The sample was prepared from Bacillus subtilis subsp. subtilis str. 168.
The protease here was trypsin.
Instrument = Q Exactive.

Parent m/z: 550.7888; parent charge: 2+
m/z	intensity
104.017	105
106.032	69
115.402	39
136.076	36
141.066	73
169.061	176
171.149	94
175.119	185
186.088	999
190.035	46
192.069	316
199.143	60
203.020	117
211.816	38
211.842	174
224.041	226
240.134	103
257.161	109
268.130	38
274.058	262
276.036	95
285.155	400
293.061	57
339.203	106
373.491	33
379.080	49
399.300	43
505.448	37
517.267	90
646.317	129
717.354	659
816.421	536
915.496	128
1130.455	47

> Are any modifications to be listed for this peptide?
No, there is none to report.

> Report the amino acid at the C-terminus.
Arginine (R)

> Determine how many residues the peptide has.
10 amino acid residues.

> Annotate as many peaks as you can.
175.119: y1
646.317: y5
717.354: y6
816.421: y7
915.496: y8
186.088: b2
285.155: b3
169.061: b2-NH3
268.130: b3-NH3
257.161: a3
171.149: int. VV-CO
199.143: int. VV

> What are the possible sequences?
ANVVAEINDR (confidence 99%)

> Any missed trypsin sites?
None.